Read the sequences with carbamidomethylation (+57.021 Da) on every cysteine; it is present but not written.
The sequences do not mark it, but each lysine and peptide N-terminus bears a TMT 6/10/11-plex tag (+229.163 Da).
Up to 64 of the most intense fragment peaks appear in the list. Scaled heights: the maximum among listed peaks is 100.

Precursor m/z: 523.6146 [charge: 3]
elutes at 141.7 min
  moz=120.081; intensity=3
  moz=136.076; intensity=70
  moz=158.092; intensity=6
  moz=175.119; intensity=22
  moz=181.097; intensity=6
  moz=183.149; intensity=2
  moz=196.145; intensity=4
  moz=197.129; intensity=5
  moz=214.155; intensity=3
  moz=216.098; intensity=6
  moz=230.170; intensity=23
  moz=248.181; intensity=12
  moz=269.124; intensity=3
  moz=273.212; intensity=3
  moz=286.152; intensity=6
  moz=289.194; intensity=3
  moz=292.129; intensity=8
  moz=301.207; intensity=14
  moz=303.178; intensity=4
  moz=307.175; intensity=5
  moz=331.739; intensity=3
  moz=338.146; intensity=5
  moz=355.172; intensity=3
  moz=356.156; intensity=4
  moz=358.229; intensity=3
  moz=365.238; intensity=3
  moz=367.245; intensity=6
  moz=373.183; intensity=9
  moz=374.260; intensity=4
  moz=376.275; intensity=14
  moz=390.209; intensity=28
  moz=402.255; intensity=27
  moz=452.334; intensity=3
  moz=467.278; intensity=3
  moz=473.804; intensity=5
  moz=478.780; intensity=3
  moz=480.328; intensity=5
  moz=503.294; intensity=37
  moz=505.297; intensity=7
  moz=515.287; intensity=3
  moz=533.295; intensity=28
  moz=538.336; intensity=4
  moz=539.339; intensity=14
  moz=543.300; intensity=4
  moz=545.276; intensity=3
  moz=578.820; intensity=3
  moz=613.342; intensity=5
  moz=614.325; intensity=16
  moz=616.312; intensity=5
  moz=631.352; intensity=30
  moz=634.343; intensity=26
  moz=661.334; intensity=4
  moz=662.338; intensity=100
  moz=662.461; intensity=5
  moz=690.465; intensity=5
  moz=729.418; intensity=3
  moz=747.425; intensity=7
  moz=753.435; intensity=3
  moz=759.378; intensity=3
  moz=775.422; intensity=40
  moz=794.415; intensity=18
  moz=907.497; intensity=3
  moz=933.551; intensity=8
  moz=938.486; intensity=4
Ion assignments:
175.119 y1
303.178 y2
390.209 y3
503.294 y4
631.352 y5
794.415 y6
907.497 y7
301.207 b1
402.255 b2
533.295 b3
662.338 b4
775.422 b5
938.486 b6
158.092 y1-NH3
286.152 y2-NH3
373.183 y3-NH3
613.342 y5-H2O
614.325 y5-NH3
307.175 y5-H2O(2+)
515.287 b3-H2O
273.212 a1
374.260 a2
505.297 a3
634.343 a4
747.425 a5
216.098 internal-SQ
292.129 internal-YQ
136.076 immonium Y
230.170 tag ion
Candidates:
1) ATMELYQISQR	99%
Monoisotopic mass: 1567.8231 Da; Share of listed intensity explained: 77%; Backbone bonds with an ion: 10 of 10; Protein match: Interferon-stimulated gene 20 kDa protein (ISG20, Q96AZ6); Protein positions: 157-167; Taxon: Homo sapiens; Precursor neutral mass: 1567.822 Da

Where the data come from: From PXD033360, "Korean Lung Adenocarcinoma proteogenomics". Sample: Homo sapiens. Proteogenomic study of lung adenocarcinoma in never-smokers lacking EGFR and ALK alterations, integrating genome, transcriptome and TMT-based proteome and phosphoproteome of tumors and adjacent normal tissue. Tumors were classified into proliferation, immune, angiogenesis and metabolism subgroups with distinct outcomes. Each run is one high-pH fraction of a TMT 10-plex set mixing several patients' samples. Sample details: material: lung tissue; clinical group: never-smoker lung adenocarcinoma without EGFR or ALK alteration; extract: tryptic peptides, high-pH reversed-phase fraction, global proteome; fraction: 21. Protease: trypsin. Fragmentation by HCD; spectra measured on Q Exactive.